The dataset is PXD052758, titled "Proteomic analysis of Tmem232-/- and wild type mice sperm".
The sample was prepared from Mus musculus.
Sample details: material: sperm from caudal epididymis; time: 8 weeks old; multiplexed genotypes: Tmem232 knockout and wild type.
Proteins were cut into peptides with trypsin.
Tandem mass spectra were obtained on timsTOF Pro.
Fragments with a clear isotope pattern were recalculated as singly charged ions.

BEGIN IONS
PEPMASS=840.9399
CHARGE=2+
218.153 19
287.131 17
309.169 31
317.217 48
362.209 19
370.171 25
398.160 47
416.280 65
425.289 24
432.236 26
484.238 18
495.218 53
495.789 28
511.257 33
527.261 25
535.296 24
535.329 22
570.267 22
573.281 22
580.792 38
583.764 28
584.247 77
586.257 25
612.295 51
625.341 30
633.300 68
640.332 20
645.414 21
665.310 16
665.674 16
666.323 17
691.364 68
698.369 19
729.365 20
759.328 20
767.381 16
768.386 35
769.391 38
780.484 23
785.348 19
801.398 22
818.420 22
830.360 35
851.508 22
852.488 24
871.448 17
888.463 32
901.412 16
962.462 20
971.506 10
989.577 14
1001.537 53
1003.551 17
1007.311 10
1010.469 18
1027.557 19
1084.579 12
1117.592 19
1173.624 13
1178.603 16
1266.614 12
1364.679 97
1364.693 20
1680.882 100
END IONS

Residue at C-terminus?
K, that is, lysine.

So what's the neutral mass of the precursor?
The calculation (m/z − 1.00728) × 2 returns 1679.865 Da.

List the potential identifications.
{"ADIYTEHAHQVVVAK": "almost certain"}

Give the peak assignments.
y2 = 218.153 | y3 = 317.217 | y4 = 416.280 | b10++ = 583.764 | b11++ = 633.300 | y12++ = 691.364 | y7 = 780.484 | b7 = 830.360 | y8 = 851.508 | b8 = 901.412 | y10 = 1117.592 | b12 = 1364.679 | y12-NH3 = 1364.693

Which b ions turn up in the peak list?
b7, b8, b10, b11 and b12.

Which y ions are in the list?
y2, y3, y4, y7, y8, y10 and y12.

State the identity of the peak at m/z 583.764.
The ion b10++ gives the peak at m/z 583.764; it corresponds to the first 10 residues (ADIYTEHAHQ), charge 2+.

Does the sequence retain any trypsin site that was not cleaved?
No, none.